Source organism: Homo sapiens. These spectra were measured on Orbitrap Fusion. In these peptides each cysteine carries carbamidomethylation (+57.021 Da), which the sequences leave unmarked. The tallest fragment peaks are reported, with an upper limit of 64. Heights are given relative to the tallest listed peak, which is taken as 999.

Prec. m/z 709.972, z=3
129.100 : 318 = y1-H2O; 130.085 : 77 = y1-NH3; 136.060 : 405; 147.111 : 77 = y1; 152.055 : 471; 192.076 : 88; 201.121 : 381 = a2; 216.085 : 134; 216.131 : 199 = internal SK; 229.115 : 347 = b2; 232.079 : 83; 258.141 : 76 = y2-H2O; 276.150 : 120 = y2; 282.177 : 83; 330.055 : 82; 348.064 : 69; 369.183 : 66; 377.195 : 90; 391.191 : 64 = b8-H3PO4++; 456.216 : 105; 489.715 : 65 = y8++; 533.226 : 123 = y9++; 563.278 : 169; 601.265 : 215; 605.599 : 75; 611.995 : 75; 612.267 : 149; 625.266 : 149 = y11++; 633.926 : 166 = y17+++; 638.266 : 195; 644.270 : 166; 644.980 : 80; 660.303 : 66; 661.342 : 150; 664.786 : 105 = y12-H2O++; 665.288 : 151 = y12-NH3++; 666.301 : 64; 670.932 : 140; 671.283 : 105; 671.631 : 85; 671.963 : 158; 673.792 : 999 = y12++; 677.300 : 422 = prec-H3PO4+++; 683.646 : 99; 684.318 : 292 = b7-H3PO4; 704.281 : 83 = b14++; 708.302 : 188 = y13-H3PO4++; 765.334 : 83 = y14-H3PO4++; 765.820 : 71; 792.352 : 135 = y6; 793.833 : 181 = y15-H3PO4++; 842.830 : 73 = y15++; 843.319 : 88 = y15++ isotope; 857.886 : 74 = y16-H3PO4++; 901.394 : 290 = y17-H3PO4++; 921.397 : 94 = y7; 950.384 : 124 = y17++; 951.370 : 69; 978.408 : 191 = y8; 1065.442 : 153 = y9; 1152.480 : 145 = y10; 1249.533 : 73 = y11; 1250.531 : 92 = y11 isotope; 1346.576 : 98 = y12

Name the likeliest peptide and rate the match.
VESKGNS[Phospho]PPSSGEACREEK 99%